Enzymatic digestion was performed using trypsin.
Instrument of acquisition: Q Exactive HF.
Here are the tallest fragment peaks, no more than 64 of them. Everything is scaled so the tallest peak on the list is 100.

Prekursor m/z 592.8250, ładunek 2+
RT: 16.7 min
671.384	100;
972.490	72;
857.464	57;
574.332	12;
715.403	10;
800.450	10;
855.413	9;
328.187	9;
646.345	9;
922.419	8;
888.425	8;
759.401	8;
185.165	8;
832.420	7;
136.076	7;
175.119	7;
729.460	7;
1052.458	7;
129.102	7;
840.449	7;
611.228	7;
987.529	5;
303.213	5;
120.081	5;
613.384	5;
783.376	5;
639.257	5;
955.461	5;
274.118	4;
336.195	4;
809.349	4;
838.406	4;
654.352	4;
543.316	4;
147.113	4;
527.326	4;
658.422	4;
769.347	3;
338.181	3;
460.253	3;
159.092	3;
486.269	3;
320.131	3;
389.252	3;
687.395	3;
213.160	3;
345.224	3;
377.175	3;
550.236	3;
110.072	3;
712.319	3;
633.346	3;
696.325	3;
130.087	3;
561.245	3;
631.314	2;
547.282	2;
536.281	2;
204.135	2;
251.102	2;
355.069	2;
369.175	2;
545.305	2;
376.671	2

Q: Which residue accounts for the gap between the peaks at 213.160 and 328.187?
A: The step is 115.027; aspartate (D) has residue mass 115.027 and matches it.

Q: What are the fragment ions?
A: imm. W 159.09; y1 175.12; a2 185.17; b2 213.16; y2 303.21; b3 328.19; y6++ 336.20; int. PAAE 369.18; y4-NH3 486.27; y9++ 536.28; y5 574.33; y6-NH3 654.35; y6 671.38; y7 857.46; y8-NH3 955.46; y8 972.49

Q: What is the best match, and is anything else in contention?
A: LVDWPAAEKR
Confidence: high

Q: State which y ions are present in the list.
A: y1, y2, y5, y6, y7, y8 and y9.